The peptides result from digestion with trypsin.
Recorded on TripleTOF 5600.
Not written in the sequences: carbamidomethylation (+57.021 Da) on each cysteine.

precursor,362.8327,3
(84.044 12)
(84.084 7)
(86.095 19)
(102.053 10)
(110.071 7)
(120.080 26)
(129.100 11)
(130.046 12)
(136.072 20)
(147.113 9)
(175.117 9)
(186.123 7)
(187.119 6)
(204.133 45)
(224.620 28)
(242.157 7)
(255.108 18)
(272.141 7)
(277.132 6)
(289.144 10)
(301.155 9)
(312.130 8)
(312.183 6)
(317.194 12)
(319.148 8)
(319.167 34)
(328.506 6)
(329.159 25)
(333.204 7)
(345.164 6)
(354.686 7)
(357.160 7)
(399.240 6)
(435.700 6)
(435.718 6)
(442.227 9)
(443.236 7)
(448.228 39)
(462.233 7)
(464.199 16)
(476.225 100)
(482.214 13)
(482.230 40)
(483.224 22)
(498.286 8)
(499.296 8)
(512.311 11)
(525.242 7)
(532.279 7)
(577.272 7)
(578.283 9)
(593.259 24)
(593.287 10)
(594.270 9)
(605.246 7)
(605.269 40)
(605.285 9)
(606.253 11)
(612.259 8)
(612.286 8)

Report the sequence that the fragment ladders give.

From precursor m/z 362.8327 and charge 3+, the neutral mass comes to 1085.476 Da.

y series, reading in from the C-terminus, initial value water plus a proton (19.018):
y1 147.113: +128.095 = K
y2 204.133: +57.020 = G
y3 319.167: +115.034 = D
y4 482.230: +163.063 = Y
Intact peptide (MH+) less the final y ion: 604.25 = a gap of unknown composition

From a start of one proton (1.007), the b ions read from the N-terminal end:
b2 272.141: +271.134 = a gap that fits D + R (order open)
b3 329.159: +57.018 = G
b4 476.225: +147.066 = F
b5 605.269: +129.044 = E

Sequence with mass gaps: <gap 271.134>GFEYDGK.

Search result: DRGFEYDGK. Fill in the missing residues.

271.134: DR, 271.128 by calculation
Total: 1085.478 Da calculated, 1085.476 Da from the precursor.

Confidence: almost certain
Fragment ions:
* 147.113 = y1
* 204.133 = y2
* 319.167 = y3
* 482.230 = y4
* 272.141 = b2
* 329.159 = b3
* 476.225 = b4
* 605.269 = b5
* 186.123 = y2-H2O
* 301.155 = y3-H2O
* 593.259 = y5-H2O
* 255.108 = b2-NH3
* 312.130 = b3-NH3
* 577.272 = a5
* 357.160 = p-NH3^3
* 84.044 = Imm-E-H2O
* 120.080 = Imm-F